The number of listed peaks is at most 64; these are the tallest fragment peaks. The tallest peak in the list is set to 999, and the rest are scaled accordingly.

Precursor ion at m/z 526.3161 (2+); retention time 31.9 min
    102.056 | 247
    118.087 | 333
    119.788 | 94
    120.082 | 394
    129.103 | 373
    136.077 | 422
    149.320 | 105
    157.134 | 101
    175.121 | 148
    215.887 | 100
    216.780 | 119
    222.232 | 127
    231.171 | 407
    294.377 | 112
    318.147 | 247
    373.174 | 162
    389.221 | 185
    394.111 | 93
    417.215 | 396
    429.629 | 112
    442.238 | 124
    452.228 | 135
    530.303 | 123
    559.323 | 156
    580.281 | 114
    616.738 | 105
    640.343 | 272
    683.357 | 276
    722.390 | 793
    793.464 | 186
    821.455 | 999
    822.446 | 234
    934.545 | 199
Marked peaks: y1 +V 118.09 | y2 +L 231.17 | b5 559.32 | b6 +Y 722.39 | b7 +V 821.46 | b8 +L 934.55 | a7 793.46 | internal YPG 318.15 | internal PGYV 417.22 | internal PGYVL 530.30 | immonium Y 136.08
Ranked matches: {"KIYPGYVLV": "high, 98%"}
Calculated mass: 1050.6114 Da
Mass error: +6.0 ppm
Backbone bonds with an ion: 4 of 8

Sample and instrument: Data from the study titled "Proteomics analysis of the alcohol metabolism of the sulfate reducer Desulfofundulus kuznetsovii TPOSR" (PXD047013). Species: Desulfofundulus sp. TPOSR. Conditions of this sample: strain: TPOSR (DSM 110707); genome: GCF_011393055.1; material: cells; treatment: lactate (20 mM) as electron donor; time: mid-exponential phase. The proteins underwent trypsin digestion. Mass spectrometer: Orbitrap Exploris 480. Fragmentation method: HCD.